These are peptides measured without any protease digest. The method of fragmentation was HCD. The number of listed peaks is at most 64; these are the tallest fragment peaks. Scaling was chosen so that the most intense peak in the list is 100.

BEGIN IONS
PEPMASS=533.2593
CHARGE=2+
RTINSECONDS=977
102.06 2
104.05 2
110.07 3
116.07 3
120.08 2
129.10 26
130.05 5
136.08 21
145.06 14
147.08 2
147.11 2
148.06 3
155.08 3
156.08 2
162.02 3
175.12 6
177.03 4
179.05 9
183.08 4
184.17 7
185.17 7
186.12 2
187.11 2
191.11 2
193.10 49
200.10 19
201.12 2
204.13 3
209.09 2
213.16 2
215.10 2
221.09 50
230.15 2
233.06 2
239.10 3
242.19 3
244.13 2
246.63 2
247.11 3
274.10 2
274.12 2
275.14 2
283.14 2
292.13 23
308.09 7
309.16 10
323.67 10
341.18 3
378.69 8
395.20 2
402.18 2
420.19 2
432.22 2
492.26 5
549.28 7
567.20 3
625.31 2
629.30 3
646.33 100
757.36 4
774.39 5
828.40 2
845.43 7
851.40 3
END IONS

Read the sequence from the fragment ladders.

The precursor has m/z 533.2593 and charge 2+, which gives a neutral mass of 1064.504 Da.

Series: y; read from: C-terminus; start: water plus a proton (19.018):
y1 175.12: +156.10 = R
y3 395.20: +220.08 = a gap that fits G + Y (order open)
y4 492.26: +97.06 = P
y5 549.28: +57.02 = G
y6 646.33: +97.05 = P
y7 774.39: +128.06 = Q
y8 845.43: +71.04 = A
Step from the final y ion to the whole peptide (MH+): 220.08 = a gap that fits G + Y (order open)

b ions, from the N-terminus, starting at a proton (1.007):
b2 221.09: +220.08 = a gap that fits G + Y (order open)
b3 292.13: +71.04 = A
b4 420.19: +128.06 = Q

Partial sequence: {220.08}AQPGP{220.08}R.

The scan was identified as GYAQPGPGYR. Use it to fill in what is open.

Gap 220.08 -> GY (220.085)
Gap 220.08 -> GY (220.085)
Total: 1064.504 Da calculated, 1064.504 Da from the precursor.

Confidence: 99%
Ions assigned: 136.08 Y immonium; 155.08 int PG; 175.12 y(1); 193.10 a(2); 200.10 int AQ; 221.09 b(2); 274.12 b(3)-H2O; 275.14 y(5)++; 283.14 int QPG; 292.13 b(3); 309.16 int PGPG; 323.67 y(6)++; 395.20 y(3); 402.18 b(4)-H2O; 420.19 b(4); 492.26 y(4); 549.28 y(5); 629.30 y(6)-NH3; 646.33 y(6); 757.36 y(7)-NH3; 774.39 y(7); 828.40 y(8)-NH3; 845.43 y(8)